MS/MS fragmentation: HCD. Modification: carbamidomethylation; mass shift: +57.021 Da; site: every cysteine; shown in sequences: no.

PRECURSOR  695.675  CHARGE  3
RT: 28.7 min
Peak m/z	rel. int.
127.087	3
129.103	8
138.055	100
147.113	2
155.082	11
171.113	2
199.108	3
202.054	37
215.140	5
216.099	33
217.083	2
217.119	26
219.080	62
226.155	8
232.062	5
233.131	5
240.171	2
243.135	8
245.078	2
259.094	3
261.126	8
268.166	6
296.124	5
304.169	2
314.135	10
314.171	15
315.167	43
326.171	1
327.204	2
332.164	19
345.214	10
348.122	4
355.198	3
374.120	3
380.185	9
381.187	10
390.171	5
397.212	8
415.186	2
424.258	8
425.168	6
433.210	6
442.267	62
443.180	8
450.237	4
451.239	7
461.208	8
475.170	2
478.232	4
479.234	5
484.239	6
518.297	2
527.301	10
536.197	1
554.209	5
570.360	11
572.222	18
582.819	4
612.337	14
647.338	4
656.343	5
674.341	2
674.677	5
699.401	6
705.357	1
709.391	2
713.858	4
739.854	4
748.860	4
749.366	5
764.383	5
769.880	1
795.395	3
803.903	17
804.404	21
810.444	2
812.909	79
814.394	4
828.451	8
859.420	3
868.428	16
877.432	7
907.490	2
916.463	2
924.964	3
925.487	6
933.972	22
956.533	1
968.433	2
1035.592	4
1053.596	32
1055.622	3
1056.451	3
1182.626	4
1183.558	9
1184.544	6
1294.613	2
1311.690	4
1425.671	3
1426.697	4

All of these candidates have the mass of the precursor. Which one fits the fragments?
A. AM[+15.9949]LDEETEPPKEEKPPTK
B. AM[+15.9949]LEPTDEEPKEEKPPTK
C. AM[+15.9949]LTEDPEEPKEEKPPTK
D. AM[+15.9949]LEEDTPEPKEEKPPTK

(B)
Number of matched b and y ions: 13 for A, 21 for B, 17 for C and 16 for D.

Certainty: 0.99
Marked peaks: 129.103: y1-18, 147.113: y1, 155.082: b2-64, 171.113: internal-PT-28, 199.108: internal-PT, 215.140: internal-LE-28, 217.083: internal-TD, 219.080: b2, 226.155: internal-PK, 233.131: internal-M[+15.9949]L-28, 243.135: internal-LE, 245.078: internal-DE, 259.094: internal-EE, 261.126: internal-M[+15.9949]L, 268.166: b3-64, 296.124: internal-PTD-18, 304.169: a3, 314.135: internal-PTD, 327.204: y3-18, 332.164: b3, 345.214: y3, 355.198: internal-EPK, 374.120: internal-DEE, 390.171: internal-M[+15.9949]LE, 397.212: b4-64, 424.258: y4-18, 433.210: a4, 442.267: y4, 443.180: internal-EPTD, 461.208: b4, 475.170: internal-TDEE, 484.239: internal-EEPK, 518.297: y9-18(2+), 527.301: y9(2+), 570.360: y5, 572.222: internal-PTDEE, 582.819: y10-18(2+), 612.337: internal-PKEEK, 647.338: y11-18(2+), 656.343: y11(2+), 674.341: prec-64(3+), 699.401: y6, 709.391: internal-PKEEKP, 713.858: y12(2+), 764.383: y13(2+), 803.903: y14-18(2+), 804.404: y14-18(2+) iso1, 810.444: y7-18, 812.909: y14(2+), 828.451: y7, 868.428: y15-18(2+), 877.432: y15(2+), 924.964: y16-18(2+), 933.972: y16(2+), 956.533: y8, 1035.592: y9-18, 1053.596: y9, 1182.626: y10, 1311.690: y11, 1426.697: y12